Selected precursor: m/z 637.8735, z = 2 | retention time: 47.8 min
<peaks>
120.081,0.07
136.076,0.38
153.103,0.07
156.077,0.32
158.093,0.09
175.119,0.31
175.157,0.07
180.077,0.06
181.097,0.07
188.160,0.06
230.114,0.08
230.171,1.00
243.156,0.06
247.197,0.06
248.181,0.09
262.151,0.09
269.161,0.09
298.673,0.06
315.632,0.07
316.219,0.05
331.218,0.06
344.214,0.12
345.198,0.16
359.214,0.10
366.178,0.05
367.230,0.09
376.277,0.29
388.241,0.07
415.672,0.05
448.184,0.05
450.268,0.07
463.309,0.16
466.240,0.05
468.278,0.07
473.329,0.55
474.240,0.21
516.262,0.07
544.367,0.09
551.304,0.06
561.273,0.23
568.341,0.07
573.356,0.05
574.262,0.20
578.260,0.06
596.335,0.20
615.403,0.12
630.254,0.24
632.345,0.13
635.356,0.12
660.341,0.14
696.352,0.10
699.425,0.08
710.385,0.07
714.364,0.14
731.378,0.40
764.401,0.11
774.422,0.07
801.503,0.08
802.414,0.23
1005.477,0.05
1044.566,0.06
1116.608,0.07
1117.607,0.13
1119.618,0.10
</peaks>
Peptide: [TMT6plex]-EDSVAAPK[TMT6plex] [0.99]
Mods: a TMT 6/10/11-plex tag on the N-terminus and a TMT 6/10/11-plex tag on K8
Elemental formula: C50[13C]8H97N11[15N]2O18
Bonds covered: 7 of 7
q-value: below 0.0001
Species: Mus musculus
Measured neutral mass: 1273.732 Da
Order not fixed by the main ion series: none
Ion assignments:
<peaks>
120.081,0.07 ?
136.076,0.38 ?
153.103,0.07 ?
156.077,0.32 ?
158.093,0.09 ?
175.119,0.31 ?
175.157,0.07 ?
180.077,0.06 ?
181.097,0.07 ?
188.160,0.06 ?
230.114,0.08 ?
230.171,1.00 tag ion
243.156,0.06 ?
247.197,0.06 ?
248.181,0.09 ?
262.151,0.09 ?
269.161,0.09 ?
298.673,0.06 ?
315.632,0.07 ?
316.219,0.05 ?
331.218,0.06 a1
344.214,0.12 ?
345.198,0.16 ?
359.214,0.10 b1
366.178,0.05 ?
367.230,0.09 ?
376.277,0.29 y1
388.241,0.07 ?
415.672,0.05 ?
448.184,0.05 ?
450.268,0.07 ?
463.309,0.16 ?
466.240,0.05 ?
468.278,0.07 ?
473.329,0.55 y2
474.240,0.21 b2
516.262,0.07 ?
544.367,0.09 y3
551.304,0.06 ?
561.273,0.23 b3
568.341,0.07 ?
573.356,0.05 ?
574.262,0.20 ?
578.260,0.06 ?
596.335,0.20 ?
615.403,0.12 y4
630.254,0.24 ?
632.345,0.13 a4
635.356,0.12 ?
660.341,0.14 b4
696.352,0.10 ?
699.425,0.08 ?
710.385,0.07 ?
714.364,0.14 ?
731.378,0.40 b5
764.401,0.11 ?
774.422,0.07 a6
801.503,0.08 y6
802.414,0.23 b6
1005.477,0.05 ?
1044.566,0.06 ?
1116.608,0.07 ?
1117.607,0.13 ?
1119.618,0.10 ?
</peaks>

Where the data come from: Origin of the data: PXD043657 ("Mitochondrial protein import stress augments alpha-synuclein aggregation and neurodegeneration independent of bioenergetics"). Origin (species): Mus musculus. Triton X-100 insoluble spinal cord fraction, EasyPep trypsin/Lys-C digestion, TMT labelling, pooled, high-pH reversed-phase fractionation into 8 fractions, 135 min nanoLC gradient, Orbitrap Fusion Lumos, MS2 at 50k resolution. Sample details: material: spinal cord, Triton X-100 insoluble fraction; extract: 0.5% Triton X-100 insoluble fraction. Digested with trypsin. Data acquired on Orbitrap Fusion Lumos.